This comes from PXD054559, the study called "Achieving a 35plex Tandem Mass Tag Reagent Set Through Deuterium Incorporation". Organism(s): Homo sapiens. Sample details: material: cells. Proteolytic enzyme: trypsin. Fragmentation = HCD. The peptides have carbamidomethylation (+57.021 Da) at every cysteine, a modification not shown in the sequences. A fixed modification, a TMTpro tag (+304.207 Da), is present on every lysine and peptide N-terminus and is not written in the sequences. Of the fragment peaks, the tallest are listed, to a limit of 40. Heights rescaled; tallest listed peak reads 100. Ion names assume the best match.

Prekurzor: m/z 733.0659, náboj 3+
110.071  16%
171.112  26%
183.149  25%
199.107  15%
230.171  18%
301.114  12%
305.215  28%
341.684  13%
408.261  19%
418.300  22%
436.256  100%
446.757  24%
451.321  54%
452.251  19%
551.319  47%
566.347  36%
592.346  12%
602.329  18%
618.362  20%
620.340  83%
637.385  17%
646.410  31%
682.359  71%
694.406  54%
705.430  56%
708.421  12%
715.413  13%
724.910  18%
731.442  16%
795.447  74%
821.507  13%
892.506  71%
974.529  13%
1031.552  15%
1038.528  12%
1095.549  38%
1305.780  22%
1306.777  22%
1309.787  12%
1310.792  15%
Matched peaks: {"y(1) +K": 451.321, "y(2) +D": 566.347, "y(3) +A": 637.385, "y(4) +G": 694.406, "y(6) +PT": 892.506, "y(6)^2+": 446.757, "b(1) +M[+15.9949]": 452.251, "b(2) +V": 551.319, "b(3) +M": 682.359, "b(4) +I": 795.447, "b(6) +QD": 1038.528, "b(7) +G": 1095.549, "b(3)-CH4SO": 618.362, "b(4)-CH4SO": 731.442, "b(6)-CH4SO": 974.529, "b(7)-CH4SO": 1031.552, "internal PT-CO": 171.112, "internal PT": 199.107, "internal QDG": 301.114, "whole tag": 305.215}
Call: M[+15.9949]VMIQDGPLPTGADK
How sure: fairly high
Close rivals: MVM[+15.9949]IQDGPLPTGADK [very low]
Modified residues: oxidation on M1; Formula: C83[13C]14H163N19[15N]4O29S2; Matched intensity: 55%; Cleavages seen: 11 of 14; Organism: Homo sapiens; Measured neutral mass: 2196.176 Da; Order taken from the database: Q5-D6, P8-L9, P10-T11